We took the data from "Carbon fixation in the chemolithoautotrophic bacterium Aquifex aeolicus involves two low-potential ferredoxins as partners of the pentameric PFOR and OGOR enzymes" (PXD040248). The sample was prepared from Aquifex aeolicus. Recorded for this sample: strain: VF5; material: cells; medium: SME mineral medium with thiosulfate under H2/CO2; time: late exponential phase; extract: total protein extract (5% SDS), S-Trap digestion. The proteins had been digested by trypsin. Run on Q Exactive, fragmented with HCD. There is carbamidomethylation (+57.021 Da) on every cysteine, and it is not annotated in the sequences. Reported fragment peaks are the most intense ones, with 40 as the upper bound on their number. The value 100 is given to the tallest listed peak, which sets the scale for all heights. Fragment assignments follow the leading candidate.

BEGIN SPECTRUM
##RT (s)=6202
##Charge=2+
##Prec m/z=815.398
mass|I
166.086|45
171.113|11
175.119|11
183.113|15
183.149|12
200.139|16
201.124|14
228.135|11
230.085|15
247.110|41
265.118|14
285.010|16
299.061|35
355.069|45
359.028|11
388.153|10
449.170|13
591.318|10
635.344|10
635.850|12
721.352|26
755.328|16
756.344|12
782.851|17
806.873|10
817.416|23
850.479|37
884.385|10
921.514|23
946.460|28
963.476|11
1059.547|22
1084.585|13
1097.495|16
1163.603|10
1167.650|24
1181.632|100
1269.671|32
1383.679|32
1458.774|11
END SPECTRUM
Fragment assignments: 175.12 [y1 +R], 850.48 [y7], 921.51 [y8 +A], 1084.59 [y9 +Y], 1181.63 [y10 +P], 591.32 [y10^2+], 1383.68 [y12 +SD], 247.11 [b2 +VM(+15.99)], 449.17 [b4 +SD], 183.11 [b2-CH4SO]
Leading candidate: VM(+15.99)SDPYAGQLTYIR [probable]
Modified residues: oxidation on M2
Protein: Elongation factor G (fusA, O66428)
Protein's organism: Aquifex aeolicus
Precursor neutral mass: 1628.781 Da
Order not shown by the fragments: V1-M2, S3-D4, G8-I13
Apparently also in the isolation window: AVTSPLLEGNTIEGAR/2 at m/z 814.44, with 171.11 [b2], 817.42 [y8], 946.46 [y9], 1059.55 [y10], 1269.67 [y12]